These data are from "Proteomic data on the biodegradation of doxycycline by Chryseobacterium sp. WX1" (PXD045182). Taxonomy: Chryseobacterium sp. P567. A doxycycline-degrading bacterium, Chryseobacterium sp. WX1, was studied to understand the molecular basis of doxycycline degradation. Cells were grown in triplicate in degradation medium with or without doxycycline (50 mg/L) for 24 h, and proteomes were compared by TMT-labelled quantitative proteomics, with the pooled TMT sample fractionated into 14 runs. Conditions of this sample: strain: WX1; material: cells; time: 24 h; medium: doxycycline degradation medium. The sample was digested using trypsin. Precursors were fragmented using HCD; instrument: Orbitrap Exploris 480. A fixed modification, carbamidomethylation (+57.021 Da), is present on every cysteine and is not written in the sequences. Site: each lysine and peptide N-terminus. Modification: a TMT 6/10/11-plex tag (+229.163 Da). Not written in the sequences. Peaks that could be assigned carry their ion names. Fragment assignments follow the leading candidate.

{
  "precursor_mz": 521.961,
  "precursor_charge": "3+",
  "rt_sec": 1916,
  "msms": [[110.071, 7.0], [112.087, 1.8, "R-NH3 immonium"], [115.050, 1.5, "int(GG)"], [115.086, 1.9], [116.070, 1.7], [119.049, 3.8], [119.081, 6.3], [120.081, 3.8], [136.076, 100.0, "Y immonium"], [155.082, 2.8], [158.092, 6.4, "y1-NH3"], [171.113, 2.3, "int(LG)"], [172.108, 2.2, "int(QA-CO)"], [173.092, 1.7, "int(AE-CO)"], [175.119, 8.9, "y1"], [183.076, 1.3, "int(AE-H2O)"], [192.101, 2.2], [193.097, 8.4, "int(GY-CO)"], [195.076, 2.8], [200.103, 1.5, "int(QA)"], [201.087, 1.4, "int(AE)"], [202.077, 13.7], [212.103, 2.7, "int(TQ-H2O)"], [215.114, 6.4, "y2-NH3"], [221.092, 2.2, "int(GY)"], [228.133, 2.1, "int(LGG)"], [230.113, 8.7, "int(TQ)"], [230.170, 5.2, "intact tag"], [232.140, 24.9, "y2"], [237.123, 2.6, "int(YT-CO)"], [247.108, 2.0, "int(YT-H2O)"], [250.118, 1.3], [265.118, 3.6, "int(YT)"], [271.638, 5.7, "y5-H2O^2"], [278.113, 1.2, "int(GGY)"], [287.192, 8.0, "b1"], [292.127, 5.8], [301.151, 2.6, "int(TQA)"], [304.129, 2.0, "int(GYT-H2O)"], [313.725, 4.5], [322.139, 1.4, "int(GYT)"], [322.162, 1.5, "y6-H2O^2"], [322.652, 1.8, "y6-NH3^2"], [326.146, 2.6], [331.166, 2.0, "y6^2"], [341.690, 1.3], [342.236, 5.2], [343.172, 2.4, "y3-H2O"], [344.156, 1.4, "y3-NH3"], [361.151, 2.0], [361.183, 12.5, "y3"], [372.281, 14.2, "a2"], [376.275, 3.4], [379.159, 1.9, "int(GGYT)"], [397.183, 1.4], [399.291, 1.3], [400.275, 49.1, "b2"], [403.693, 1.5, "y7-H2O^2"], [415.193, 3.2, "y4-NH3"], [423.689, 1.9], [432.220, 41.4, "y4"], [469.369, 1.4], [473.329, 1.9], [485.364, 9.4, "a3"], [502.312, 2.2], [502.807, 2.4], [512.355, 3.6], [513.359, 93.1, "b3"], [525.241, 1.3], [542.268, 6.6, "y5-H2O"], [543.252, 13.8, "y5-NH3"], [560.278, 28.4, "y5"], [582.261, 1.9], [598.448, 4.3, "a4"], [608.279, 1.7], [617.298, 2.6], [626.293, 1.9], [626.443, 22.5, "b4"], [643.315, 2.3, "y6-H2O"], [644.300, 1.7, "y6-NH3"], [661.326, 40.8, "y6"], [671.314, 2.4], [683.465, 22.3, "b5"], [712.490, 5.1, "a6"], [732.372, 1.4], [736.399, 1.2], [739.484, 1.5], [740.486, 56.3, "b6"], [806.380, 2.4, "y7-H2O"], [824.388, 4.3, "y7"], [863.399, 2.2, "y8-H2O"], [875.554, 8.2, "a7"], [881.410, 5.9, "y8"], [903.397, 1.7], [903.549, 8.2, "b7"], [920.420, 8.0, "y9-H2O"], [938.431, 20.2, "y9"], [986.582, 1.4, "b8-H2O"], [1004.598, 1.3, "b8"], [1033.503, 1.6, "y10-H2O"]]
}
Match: GILLGGYTQAEGR, almost certain
Formula: C66[13C]4H115N18[15N]O21; Calculated monoisotopic mass: 1562.8619 Da; Explained intensity: 87%; Measured neutral mass: 1562.861 Da